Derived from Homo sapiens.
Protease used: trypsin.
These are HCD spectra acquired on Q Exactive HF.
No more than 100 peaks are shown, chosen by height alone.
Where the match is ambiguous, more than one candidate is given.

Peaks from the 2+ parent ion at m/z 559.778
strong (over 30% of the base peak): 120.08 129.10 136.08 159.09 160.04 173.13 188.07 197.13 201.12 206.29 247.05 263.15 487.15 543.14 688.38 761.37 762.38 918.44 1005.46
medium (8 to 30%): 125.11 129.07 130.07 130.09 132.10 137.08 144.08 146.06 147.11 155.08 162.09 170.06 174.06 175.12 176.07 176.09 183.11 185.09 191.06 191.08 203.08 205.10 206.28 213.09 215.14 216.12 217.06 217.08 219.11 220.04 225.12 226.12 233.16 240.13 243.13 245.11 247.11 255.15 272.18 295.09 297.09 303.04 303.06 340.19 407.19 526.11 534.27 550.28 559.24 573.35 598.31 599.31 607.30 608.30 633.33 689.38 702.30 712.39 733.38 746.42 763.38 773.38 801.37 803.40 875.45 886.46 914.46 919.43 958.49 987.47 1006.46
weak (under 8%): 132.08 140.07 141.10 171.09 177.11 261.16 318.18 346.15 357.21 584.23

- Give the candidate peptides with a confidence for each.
    LSDDDRVIW | 99%

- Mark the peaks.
  205.10 = y1 +W, 318.18 = y2 +I, 573.35 = y4 +RV, 688.38 = y5 +D, 803.40 = y6 +D, 918.44 = y7 +D, 1005.46 = y8 +S, 201.12 = b2 +LS, 702.30 = b6, 801.37 = b7 +V, 914.46 = b8 +I, 183.11 = b2-H2O, 173.13 = a2, 773.38 = a7, 886.46 = a8, 159.09 = immonium W, 919.43 = y7 iso1, 1006.46 = y8 iso1

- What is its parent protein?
  Neuroendocrine convertase 1 (PCSK1, P29120), residues 90 to 98.

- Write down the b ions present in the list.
  b2, b6, b7 and b8.

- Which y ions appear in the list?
  y1, y2, y4, y5, y6, y7 and y8.